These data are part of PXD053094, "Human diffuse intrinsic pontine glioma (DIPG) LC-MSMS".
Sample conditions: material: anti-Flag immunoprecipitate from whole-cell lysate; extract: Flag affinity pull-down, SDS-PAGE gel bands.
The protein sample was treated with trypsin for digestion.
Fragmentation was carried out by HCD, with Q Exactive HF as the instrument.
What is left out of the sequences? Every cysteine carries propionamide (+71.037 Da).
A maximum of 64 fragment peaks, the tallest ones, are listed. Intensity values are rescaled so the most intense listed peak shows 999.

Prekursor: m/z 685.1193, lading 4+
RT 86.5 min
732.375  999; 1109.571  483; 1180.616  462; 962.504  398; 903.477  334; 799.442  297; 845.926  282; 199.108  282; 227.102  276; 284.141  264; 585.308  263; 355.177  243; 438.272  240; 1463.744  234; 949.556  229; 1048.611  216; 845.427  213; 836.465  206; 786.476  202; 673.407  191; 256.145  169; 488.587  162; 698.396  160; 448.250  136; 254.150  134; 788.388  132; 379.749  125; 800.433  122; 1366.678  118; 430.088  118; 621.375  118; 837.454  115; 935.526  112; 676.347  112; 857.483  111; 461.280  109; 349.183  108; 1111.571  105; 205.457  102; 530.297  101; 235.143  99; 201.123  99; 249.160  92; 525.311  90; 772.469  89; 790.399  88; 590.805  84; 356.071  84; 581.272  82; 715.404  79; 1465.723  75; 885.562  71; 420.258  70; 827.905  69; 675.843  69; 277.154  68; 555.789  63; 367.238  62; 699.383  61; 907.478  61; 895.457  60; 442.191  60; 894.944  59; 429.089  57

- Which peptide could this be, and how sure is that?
  KKYPGVIYVPEPWAFYTLHVSSR
ID confidence: 99%

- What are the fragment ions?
  349.18 (y3+) | 448.25 (y4+) | 585.31 (y5+) | 698.40 (y6+) | 799.44 (y7+) | 962.50 (y8+) | 1109.57 (y9+) | 1180.62 (y10+) | 590.81 (y10++) | 1366.68 (y11+) | 1463.74 (y12+) | 732.38 (y12++) | 488.59 (y12+++) | 845.43 (y14++) | 894.94 (y15++) | 420.26 (b3+) | 673.41 (b6+) | 786.48 (b7+) | 949.56 (b8+) | 1048.61 (b9+) | 788.39 (y13-NH3++) | 199.11 (int. PE-CO) | 227.10 (int. PE) | 249.16 (int. IY-CO) | 254.15 (int. PGV) | 256.15 (int. PW-CO) | 277.15 (int. IY) | 284.14 (int. PW) | 355.18 (int. PWA) | 530.30 (int. PGVIY) | 581.27 (int. PEPWA) | 845.93 (y14++ M+1)

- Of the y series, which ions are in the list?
  y3, y4, y5, y6, y7, y8, y9, y10, y11, y12, y14 and y15.

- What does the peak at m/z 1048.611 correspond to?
  At m/z 1048.611: b9+, corresponding to the first 9 residues (KKYPGVIYV), charge 1+.

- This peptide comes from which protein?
  Ceroid-lipofuscinosis neuronal protein 6 (CLN6, Q9NWW5), residues 288 to 310.

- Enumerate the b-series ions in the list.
  b3, b6, b7, b8 and b9.